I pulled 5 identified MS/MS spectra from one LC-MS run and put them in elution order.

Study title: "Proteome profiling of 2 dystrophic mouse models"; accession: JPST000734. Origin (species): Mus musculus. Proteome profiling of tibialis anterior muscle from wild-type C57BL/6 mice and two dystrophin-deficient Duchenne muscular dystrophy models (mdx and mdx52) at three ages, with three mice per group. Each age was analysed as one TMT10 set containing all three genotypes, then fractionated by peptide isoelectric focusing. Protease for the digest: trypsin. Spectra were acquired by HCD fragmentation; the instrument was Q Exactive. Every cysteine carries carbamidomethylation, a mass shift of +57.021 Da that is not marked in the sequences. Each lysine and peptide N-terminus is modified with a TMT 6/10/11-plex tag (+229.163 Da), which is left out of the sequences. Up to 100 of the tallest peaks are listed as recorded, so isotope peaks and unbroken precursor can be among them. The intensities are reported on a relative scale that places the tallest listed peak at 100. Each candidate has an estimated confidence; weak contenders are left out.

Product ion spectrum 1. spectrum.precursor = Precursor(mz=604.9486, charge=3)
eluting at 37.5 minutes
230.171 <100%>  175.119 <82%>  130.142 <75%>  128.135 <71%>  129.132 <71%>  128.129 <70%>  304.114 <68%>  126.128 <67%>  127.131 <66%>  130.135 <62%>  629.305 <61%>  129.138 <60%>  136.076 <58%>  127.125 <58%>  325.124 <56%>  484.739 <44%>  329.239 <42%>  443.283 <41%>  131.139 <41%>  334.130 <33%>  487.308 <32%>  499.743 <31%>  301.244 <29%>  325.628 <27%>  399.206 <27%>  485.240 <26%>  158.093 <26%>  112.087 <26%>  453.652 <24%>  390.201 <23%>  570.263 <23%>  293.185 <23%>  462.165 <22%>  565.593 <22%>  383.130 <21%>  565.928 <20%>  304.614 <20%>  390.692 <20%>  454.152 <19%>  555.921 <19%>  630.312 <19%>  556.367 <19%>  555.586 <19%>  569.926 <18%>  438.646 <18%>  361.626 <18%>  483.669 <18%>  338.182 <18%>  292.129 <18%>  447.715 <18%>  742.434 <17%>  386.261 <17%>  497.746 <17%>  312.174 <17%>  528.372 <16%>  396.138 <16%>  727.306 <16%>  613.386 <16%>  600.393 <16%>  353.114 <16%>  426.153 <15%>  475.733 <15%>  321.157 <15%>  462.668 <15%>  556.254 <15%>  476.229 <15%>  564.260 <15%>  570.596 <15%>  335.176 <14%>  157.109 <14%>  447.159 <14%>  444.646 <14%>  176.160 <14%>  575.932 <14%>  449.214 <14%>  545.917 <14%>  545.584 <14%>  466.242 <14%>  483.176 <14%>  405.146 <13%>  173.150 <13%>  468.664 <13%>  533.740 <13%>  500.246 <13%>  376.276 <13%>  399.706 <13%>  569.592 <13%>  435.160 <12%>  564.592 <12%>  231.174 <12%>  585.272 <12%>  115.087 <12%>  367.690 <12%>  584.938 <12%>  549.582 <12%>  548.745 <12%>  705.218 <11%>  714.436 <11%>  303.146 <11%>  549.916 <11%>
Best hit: VTGLTENSDYQYR with a calcium ion in place of two protons (+37.947 Da) (unlocalised), probability 0.90
Protein's organism: Mus musculus
Fragment assignments: 175.119: y1+ | 338.182: y2+ | 466.242: y3+ | 629.305: y4+ | 435.160: y6++ | 329.239: b1+ | 487.308: b3+ | 600.393: b4+ | 157.109: y1-H2O+ | 158.093: y1-NH3+ | 321.157: y2-NH3+ | 449.214: y3-NH3+ | 383.130: y5-NH3++ | 426.153: y6-H2O++ | 483.176: y7-H2O++ | 483.669: y7-NH3++ | 301.244: a1+ | 112.087: Imm-R-NH3 | 136.076: Imm-Y | 230.171: whole tag | 126.128: reporter ion | 127.125: reporter ion | 127.131: reporter ion | 128.129: reporter ion | 128.135: reporter ion | 129.132: reporter ion | 129.138: reporter ion | 130.135: reporter ion | 130.142: reporter ion | 131.139: reporter ion | 231.174: whole tag isotope | 630.312: y4+ isotope

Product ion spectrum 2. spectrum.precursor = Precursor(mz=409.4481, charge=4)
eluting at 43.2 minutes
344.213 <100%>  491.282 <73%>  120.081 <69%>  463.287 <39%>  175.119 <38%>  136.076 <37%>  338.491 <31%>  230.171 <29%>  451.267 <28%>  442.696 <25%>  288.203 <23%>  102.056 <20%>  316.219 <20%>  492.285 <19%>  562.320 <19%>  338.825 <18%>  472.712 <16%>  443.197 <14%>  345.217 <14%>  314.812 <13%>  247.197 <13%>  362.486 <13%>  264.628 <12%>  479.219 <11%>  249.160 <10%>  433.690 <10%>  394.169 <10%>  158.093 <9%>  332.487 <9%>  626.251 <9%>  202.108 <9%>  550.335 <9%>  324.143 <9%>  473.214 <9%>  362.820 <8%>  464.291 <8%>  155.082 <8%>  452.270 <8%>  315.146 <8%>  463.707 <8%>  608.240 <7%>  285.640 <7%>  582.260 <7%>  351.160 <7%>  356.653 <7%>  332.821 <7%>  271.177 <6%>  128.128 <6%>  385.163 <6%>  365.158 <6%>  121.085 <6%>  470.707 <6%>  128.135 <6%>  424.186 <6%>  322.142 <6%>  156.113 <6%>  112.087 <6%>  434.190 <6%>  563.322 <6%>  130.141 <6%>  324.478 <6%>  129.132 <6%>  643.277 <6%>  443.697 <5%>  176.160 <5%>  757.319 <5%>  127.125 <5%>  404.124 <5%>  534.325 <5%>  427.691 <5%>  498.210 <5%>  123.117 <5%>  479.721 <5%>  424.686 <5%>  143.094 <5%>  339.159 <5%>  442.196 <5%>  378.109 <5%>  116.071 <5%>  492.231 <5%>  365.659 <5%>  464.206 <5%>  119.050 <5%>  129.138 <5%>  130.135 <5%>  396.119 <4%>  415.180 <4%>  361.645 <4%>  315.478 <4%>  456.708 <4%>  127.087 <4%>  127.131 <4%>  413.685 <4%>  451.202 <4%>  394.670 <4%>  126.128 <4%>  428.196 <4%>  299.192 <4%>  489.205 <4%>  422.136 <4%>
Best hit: NFAEPGSDVYLR plus a calcium ion in place of two protons (+37.947 Da), site not determined, probability 0.90
Protein's organism: Mus musculus
Fragment assignments: 175.119: y1+ | 288.203: y2+ | 451.267: y3+ | 550.335: y4+ | 424.186: y7++ | 472.712: y8++ | 344.213: b1+ | 491.282: b2+ | 562.320: b3+ | 158.093: y1-NH3+ | 271.177: y2-NH3+ | 415.180: y7-H2O++ | 463.707: y8-H2O++ | 316.219: a1+ | 463.287: a2+ | 534.325: a3+ | 127.087: internal-PG-CO | 155.082: internal-PG | 102.056: Imm-E | 112.087: Imm-R-NH3 | 120.081: Imm-F | 136.076: Imm-Y | 230.171: whole tag | 126.128: reporter ion | 127.125: reporter ion | 127.131: reporter ion | 128.128: reporter ion | 128.135: reporter ion | 129.132: reporter ion | 129.138: reporter ion | 130.135: reporter ion | 130.141: reporter ion | 121.085: Imm-F isotope | 345.217: b1+ isotope | 424.686: y7++ isotope | 452.270: y3+ isotope | 464.206: y8-H2O++ isotope | 464.291: a2+ isotope | 473.214: y8++ isotope | 492.285: b2+ isotope | 563.322: b3+ isotope

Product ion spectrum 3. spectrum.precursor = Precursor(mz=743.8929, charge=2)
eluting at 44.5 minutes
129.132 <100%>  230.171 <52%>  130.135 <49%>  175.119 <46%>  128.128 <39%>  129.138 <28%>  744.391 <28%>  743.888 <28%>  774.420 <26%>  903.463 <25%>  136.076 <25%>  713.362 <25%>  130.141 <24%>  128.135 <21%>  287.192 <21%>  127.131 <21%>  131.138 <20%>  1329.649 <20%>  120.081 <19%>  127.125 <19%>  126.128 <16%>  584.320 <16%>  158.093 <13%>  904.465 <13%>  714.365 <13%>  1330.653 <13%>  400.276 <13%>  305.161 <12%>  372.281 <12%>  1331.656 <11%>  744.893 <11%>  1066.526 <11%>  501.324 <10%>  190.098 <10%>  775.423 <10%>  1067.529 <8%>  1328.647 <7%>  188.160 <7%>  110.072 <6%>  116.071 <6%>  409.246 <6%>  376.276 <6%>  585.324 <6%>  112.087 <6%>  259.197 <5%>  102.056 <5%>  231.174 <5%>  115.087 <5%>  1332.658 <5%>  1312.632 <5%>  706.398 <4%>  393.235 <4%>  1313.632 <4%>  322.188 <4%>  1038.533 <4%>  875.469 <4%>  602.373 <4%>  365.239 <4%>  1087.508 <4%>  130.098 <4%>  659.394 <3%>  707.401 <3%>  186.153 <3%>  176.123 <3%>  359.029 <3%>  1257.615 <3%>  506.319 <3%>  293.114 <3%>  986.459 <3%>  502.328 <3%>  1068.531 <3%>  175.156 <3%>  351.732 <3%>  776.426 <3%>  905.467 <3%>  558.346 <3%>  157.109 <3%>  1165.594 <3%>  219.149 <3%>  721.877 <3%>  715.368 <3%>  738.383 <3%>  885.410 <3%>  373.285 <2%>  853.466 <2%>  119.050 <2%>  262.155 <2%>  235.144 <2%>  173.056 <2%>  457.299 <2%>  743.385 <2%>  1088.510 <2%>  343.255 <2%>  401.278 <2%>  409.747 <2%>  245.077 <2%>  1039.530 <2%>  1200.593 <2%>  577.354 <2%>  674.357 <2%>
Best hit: GLTTGDEYVFR, probability 0.99
Chemical formula: C64[13C]4H104N15[15N]O21
Bonds covered: 10 of 10
Protein's organism: Mus musculus
Fragment assignments: 175.119: y1+ | 322.188: y2+ | 584.320: y4+ | 713.362: y5+ | 885.410: y7+ | 986.459: y8+ | 1087.508: y9+ | 1200.593: y10+ | 287.192: b1+ | 400.276: b2+ | 501.324: b3+ | 602.373: b4+ | 659.394: b5+ | 774.420: b6+ | 903.463: b7+ | 1066.526: b8+ | 1165.594: b9+ | 157.109: y1-H2O+ | 158.093: y1-NH3+ | 305.161: y2-NH3+ | 259.197: a1+ | 372.281: a2+ | 875.469: a7+ | 1038.533: a8+ | 743.888: precursor++ | 173.056: internal-GD | 245.077: internal-DE | 293.114: internal-EY | 102.056: Imm-E | 112.087: Imm-R-NH3 | 120.081: Imm-F | 136.076: Imm-Y | 230.171: whole tag | 126.128: reporter ion | 127.125: reporter ion | 127.131: reporter ion | 128.128: reporter ion | 128.135: reporter ion | 129.132: reporter ion | 129.138: reporter ion | 130.135: reporter ion | 130.141: reporter ion | 131.138: reporter ion | 176.123: y1+ isotope | 231.174: whole tag isotope | 373.285: a2+ isotope | 401.278: b2+ isotope | 502.328: b3+ isotope | 585.324: y4+ isotope | 714.365: y5+ isotope | 715.368: y5+ 2nd isotope | 744.391: precursor++ isotope | 744.893: precursor++ 2nd isotope | 775.423: b6+ isotope | 776.426: b6+ 2nd isotope | 904.465: b7+ isotope | 905.467: b7+ 2nd isotope | 1039.530: a8+ isotope | 1067.529: b8+ isotope | 1068.531: b8+ 2nd isotope | 1088.510: y9+ isotope

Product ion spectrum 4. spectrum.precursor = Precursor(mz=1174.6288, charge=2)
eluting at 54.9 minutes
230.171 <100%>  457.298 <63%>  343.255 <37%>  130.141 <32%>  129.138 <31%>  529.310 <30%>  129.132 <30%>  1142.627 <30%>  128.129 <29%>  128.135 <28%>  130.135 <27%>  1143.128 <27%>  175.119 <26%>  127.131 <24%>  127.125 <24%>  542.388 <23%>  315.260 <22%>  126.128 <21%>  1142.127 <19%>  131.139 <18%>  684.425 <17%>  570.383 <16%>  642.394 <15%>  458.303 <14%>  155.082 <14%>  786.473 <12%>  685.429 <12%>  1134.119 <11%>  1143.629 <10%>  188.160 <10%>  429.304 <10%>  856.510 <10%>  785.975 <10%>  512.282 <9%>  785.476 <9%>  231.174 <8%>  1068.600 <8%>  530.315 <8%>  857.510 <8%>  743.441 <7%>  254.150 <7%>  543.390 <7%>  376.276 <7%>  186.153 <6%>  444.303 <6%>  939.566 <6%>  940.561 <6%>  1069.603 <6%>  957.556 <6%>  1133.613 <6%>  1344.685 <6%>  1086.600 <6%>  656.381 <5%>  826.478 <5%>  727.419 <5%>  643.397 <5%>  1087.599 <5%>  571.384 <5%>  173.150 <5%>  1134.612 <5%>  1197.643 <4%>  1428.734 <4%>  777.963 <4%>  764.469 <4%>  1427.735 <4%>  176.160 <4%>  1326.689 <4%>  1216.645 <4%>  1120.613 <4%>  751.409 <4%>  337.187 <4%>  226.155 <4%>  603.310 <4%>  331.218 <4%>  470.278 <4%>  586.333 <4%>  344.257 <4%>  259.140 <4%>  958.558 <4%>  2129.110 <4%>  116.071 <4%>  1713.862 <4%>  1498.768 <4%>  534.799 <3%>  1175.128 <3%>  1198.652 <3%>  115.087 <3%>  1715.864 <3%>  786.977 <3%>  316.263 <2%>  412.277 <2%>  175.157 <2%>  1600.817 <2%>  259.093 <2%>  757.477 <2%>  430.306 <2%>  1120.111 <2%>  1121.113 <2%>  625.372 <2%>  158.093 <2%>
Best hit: LNINTATEEELM[+15.9949]TLPGVTR via the M+1 peak, probability 0.99
Chemical formula: C97[13C]4H172N25[15N]O35S
Bonds covered: 13 of 18
Protein's organism: Mus musculus
Fragment assignments: 175.119: y1+ | 529.310: y5+ | 642.394: y6+ | 743.441: y7+ | 343.255: b1+ | 457.298: b2+ | 570.383: b3+ | 684.425: b4+ | 785.476: b5+ | 856.510: b6+ | 957.556: b7+ | 1086.600: b8+ | 1344.685: b10+ | 158.093: y1-NH3+ | 259.140: y2-NH3+ | 512.282: y5-NH3+ | 625.372: y6-NH3+ | 826.478: y8-CH4SO+ | 939.566: y9-CH4SO+ | 1068.600: y10-CH4SO+ | 1326.689: y12-CH4SO+ | 1427.735: y13-CH4SO+ | 1498.768: y14-CH4SO+ | 1713.862: y16-CH4SO+ | 1197.643: b9-H2O+ | 315.260: a1+ | 429.304: a2+ | 542.388: a3+ | 757.477: a5+ | 1142.127: precursor-CH4SO++ | 155.082: internal-PG | 254.150: internal-PGV | 259.093: internal-EE | 230.171: whole tag | 126.128: reporter ion | 127.125: reporter ion | 127.131: reporter ion | 128.129: reporter ion | 128.135: reporter ion | 129.132: reporter ion | 129.138: reporter ion | 130.135: reporter ion | 130.141: reporter ion | 131.139: reporter ion | 231.174: whole tag isotope | 316.263: a1+ isotope | 344.257: b1+ isotope | 430.306: a2+ isotope | 458.303: b2+ isotope | 530.315: y5+ isotope | 543.390: a3+ isotope | 571.384: b3+ isotope | 643.397: y6+ isotope | 685.429: b4+ isotope | 786.473: b5+ isotope | 857.510: b6+ isotope | 958.558: b7+ isotope | 1069.603: y10-CH4SO+ isotope | 1087.599: b8+ isotope | 1142.627: precursor-CH4SO++ isotope | 1143.128: precursor-CH4SO++ 2nd isotope | 1143.629: precursor-CH4SO++ 3rd isotope | 1198.652: b9-H2O+ isotope | 1428.734: y13-CH4SO+ isotope

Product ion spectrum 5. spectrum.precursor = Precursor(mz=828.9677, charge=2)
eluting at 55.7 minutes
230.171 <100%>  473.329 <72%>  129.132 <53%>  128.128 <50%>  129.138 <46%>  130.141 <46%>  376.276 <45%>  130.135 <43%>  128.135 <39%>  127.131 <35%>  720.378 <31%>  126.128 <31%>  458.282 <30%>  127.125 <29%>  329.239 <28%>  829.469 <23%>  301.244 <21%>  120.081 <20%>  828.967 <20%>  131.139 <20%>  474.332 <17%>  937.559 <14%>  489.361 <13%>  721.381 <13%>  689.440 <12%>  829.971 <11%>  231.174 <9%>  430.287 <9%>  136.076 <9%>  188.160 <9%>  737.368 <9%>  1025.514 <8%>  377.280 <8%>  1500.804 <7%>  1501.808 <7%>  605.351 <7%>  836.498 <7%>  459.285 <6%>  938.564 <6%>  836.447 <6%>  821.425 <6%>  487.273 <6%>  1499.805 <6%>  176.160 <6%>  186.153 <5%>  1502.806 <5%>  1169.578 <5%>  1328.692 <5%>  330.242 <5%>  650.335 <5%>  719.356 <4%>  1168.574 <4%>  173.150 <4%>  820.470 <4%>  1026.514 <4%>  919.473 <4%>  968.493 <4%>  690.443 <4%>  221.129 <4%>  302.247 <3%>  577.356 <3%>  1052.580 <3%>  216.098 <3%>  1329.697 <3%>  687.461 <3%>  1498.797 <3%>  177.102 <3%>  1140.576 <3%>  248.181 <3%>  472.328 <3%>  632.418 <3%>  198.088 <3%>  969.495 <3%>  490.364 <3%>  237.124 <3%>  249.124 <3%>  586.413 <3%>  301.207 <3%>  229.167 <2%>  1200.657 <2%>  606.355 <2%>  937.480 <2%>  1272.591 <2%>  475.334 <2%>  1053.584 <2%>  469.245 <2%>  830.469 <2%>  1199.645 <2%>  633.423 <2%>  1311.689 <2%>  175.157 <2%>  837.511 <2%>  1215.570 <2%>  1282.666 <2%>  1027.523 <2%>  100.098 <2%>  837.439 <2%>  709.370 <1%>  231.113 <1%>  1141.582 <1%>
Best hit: VEFDTFGE[+14.0157]LK, probability 0.90
Chemical formula: C72[13C]8H123N13[15N]2O22
Bonds covered: 9 of 9
Protein's organism: Mus musculus
Fragment assignments: 376.276: y1+ | 489.361: y2+ | 632.418: y3+ | 689.440: y4+ | 937.559: y6+ | 1052.580: y7+ | 1199.645: y8+ | 1328.692: y9+ | 329.239: b1+ | 458.282: b2+ | 605.351: b3+ | 720.378: b4+ | 821.425: b5+ | 968.493: b6+ | 1025.514: b7+ | 1168.574: b8+ | 301.244: a1+ | 430.287: a2+ | 577.356: a3+ | 1140.576: a8+ | 828.967: precursor++ | 221.129: internal-TF-CO | 231.113: internal-TF-H2O | 249.124: internal-TF | 120.081: Imm-F | 230.171: whole tag | 126.128: reporter ion | 127.125: reporter ion | 127.131: reporter ion | 128.128: reporter ion | 128.135: reporter ion | 129.132: reporter ion | 129.138: reporter ion | 130.135: reporter ion | 130.141: reporter ion | 131.139: reporter ion | 231.174: whole tag isotope | 302.247: a1+ isotope | 330.242: b1+ isotope | 377.280: y1+ isotope | 459.285: b2+ isotope | 490.364: y2+ isotope | 606.355: b3+ isotope | 633.423: y3+ isotope | 690.443: y4+ isotope | 721.381: b4+ isotope | 829.469: precursor++ isotope | 829.971: precursor++ 2nd isotope | 830.469: precursor++ 3rd isotope | 938.564: y6+ isotope | 969.495: b6+ isotope | 1026.514: b7+ isotope | 1027.523: b7+ 2nd isotope | 1053.584: y7+ isotope | 1141.582: a8+ isotope | 1169.578: b8+ isotope | 1200.657: y8+ isotope | 1329.697: y9+ isotope